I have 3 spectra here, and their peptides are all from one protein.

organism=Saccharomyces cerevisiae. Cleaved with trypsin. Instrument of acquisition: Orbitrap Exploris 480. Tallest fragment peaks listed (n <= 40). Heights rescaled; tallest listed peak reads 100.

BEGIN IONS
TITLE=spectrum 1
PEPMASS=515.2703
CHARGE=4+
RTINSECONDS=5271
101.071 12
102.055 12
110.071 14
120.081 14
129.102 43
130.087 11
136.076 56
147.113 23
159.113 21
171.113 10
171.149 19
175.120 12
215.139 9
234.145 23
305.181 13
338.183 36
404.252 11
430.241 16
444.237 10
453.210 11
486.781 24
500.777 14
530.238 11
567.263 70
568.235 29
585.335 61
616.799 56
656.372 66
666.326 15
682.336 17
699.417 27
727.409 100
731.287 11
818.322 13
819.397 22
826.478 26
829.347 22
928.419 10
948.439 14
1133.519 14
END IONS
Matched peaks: {"147.113": "y1 +K", "234.145": "y2 +S", "305.181": "y3 +A", "404.252": "y4 +V", "682.336": "y6 +YD", "819.397": "y7 +H", "948.439": "y8 +E", "1133.519": "y10 +GQ", "567.263": "y10++", "616.799": "y11++ +V", "666.326": "y12++ +V", "585.335": "b5", "656.372": "b6 +A", "727.409": "b7 +A", "826.478": "b8 +V", "129.102": "y1-H2O", "130.087": "y1-NH3", "530.238": "y9-NH3++", "699.417": "a7", "171.113": "int. AV", "101.071": "immonium Q", "102.055": "immonium E", "110.071": "immonium H", "136.076": "immonium Y"}
Top candidate: SRLLDAAVVGQEHYDVASK - 99%

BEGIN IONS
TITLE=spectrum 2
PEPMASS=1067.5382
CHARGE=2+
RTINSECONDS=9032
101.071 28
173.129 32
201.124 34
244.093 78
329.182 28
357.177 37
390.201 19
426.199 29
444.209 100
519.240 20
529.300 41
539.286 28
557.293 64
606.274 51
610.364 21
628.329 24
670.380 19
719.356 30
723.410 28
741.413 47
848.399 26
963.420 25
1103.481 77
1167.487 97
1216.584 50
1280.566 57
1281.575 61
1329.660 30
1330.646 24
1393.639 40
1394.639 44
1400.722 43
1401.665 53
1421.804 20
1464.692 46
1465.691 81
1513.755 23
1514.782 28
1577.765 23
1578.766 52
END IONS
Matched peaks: {"390.201": "y3 +QDK", "519.240": "y4 +E", "606.274": "y5 +S", "719.356": "y6 +L", "848.399": "y7 +E", "963.420": "y8 +D", "1167.487": "y10 +GM[+15.9949]", "1280.566": "y11 +L", "1393.639": "y12 +I", "1464.692": "y13 +A", "1577.765": "y14 +I", "201.124": "b2 +SL", "329.182": "b3 +Q", "444.209": "b4 +D", "557.293": "b5 +I", "670.380": "b6 +I", "741.413": "b7 +A", "1103.481": "y10-CH4SO", "1329.660": "y12-CH4SO", "426.199": "b4-H2O", "539.286": "b5-H2O", "723.410": "b7-H2O", "173.129": "a2", "529.300": "a5", "244.093": "int. QD", "357.177": "int. LQD", "101.071": "immonium Q", "1281.575": "y11 13C", "1394.639": "y12 13C", "1465.691": "y13 13C"}
Top candidate: SLQDIIAILGM[+15.9949]DELSEQDK - 90%

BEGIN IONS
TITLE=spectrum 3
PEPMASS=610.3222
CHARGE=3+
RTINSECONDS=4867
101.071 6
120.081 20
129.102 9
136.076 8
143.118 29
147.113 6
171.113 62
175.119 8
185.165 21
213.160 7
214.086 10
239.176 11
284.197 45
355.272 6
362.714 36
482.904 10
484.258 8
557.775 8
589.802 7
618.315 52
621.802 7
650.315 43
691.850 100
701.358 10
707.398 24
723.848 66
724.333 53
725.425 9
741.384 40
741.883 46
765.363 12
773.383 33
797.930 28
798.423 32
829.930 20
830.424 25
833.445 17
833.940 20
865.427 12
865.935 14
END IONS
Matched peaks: {"175.119": "y1 +R", "362.714": "y7++", "484.258": "y9++ +NE", "557.775": "y10++ +M[+15.9949]", "621.802": "y11++ +Q", "650.315": "y12++ +G", "723.848": "y13++ +F", "773.383": "y14++ +V", "829.930": "y15++ +L", "171.113": "b2 +VA", "284.197": "b3 +L", "707.398": "y7-NH3", "589.802": "y11-CH4SO++", "618.315": "y12-CH4SO++", "691.850": "y13-CH4SO++", "741.384": "y14-CH4SO++", "797.930": "y15-CH4SO++", "143.118": "a2", "185.165": "int. LV-CO", "213.160": "int. LV", "101.071": "immonium Q", "120.081": "immonium F", "741.883": "y14-CH4SO++ 13C", "830.424": "y15++ 13C"}
Top candidate: VALVFGQM[+15.9949]NEPPGARAR - 99%

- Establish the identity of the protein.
  ATP synthase subunit beta, mitochondrial (ATP2, P00830).

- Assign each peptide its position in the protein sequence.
  VALVFGQMNEPPGARAR (248-264), SRLLDAAVVGQEHYDVASK (388-406), SLQDIIAILGMDELSEQDK (416-434).

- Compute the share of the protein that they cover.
  Residues covered: 55; residues in the protein: 511; coverage: 11%.